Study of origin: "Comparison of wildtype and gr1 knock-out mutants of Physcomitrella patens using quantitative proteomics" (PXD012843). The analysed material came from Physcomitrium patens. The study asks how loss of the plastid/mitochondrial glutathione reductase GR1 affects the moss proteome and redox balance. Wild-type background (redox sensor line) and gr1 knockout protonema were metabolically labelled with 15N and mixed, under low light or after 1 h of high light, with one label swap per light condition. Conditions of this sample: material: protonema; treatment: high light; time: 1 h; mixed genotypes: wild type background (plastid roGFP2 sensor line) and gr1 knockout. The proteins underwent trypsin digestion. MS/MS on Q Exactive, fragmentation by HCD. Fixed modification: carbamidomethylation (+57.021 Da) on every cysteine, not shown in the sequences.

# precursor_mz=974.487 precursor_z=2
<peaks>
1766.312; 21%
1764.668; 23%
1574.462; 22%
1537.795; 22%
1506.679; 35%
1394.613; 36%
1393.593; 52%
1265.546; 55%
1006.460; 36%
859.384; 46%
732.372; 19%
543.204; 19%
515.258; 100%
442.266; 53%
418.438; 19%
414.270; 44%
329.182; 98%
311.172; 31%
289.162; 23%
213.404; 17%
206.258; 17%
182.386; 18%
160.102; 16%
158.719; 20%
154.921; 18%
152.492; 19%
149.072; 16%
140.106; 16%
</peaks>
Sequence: LTNLLQQMFSEQPENR 99%
Modified residues: none
Elemental formula: C83H134N24O28S
Bonds covered: 7 of 15
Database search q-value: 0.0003
Source protein: Uncharacterized protein (LOC112285932, A0A2K1K6D3)
Observed mass: 1946.959 Da
Order not fixed by the main ion series: L1-N3, L5-Q6, Q7-M8, S10-Q12, P13-E14, N15-R16
Fragment annotation: 289.16 [y2], 311.17 [b3-H2O], 329.18 [b3], 414.27 [a4], 442.27 [b4], 515.26 [y4], 859.38 [y7], 1006.46 [y8], 1265.55 [y10]